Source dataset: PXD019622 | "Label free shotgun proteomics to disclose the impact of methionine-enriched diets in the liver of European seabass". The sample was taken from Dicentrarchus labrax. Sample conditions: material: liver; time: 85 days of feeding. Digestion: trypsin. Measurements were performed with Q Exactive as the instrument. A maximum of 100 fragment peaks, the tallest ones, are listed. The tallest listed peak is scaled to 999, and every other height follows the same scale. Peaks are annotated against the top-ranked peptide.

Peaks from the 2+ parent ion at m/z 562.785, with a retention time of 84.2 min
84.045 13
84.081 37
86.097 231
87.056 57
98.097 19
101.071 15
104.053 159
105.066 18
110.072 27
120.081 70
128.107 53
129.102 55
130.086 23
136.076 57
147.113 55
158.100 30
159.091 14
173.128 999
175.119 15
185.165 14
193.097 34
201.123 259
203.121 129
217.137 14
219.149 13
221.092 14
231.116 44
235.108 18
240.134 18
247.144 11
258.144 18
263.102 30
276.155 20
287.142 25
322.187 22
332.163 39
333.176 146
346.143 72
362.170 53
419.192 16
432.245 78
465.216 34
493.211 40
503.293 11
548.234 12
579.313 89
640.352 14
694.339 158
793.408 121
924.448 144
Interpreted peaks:
84.045 → imm E-18
84.081 → imm K-17
86.097 → imm L/I
104.053 → imm M
120.081 → imm F
129.102 → y1-18
130.086 → y1-17
147.113 → y1
173.128 → a2
201.123 → b2
203.121 → int. MV-28
219.149 → int. FV-28
231.116 → int. MV
235.108 → int. DF-28
247.144 → int. FV
258.144 → y2-18
263.102 → int. DF
276.155 → y2
332.163 → b3
333.176 → y3
346.143 → int. MVD
362.170 → int. VDF
419.192 → int. DFVG
432.245 → y4
493.211 → int. MVDF
579.313 → y5
694.339 → y6
793.408 → y7
924.448 → y8
What it could be:
* SIMVDFVGEK, 99%
Modifications: none; Molecular formula: C50H81N11O16S; Monoisotopic mass: 1123.5583 Da; Backbone bonds with an ion: 8 of 9; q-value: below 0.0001; Precursor neutral mass: 1123.555 Da